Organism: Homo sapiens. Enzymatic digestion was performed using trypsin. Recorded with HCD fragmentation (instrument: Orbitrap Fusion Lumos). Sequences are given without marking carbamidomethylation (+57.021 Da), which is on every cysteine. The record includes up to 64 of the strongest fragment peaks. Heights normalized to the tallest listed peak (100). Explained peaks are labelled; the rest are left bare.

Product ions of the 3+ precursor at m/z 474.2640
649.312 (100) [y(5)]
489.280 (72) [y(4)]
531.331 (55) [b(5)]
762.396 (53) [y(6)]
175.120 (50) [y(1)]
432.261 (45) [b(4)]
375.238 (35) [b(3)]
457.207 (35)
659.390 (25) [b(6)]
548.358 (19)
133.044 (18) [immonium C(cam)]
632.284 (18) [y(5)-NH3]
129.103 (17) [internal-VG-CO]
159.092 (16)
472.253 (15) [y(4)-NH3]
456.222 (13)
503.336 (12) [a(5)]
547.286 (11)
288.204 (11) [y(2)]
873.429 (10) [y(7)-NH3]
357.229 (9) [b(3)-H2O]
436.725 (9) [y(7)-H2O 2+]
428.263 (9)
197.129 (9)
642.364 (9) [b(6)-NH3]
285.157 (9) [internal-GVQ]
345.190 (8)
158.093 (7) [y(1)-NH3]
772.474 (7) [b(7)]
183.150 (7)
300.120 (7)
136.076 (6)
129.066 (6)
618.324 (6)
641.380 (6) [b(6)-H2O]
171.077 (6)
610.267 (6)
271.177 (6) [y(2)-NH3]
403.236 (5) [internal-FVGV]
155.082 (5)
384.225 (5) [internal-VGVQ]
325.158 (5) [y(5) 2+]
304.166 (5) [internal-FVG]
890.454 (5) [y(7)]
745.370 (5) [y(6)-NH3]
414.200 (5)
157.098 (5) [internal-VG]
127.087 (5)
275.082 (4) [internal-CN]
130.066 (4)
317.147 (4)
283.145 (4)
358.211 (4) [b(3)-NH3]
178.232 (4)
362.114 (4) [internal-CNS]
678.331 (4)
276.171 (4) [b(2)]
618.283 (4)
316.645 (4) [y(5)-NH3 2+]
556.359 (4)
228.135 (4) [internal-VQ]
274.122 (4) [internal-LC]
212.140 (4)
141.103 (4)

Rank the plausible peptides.
KFVGVQLCNSLR
Confidence: almost certain
Alternatives: n/a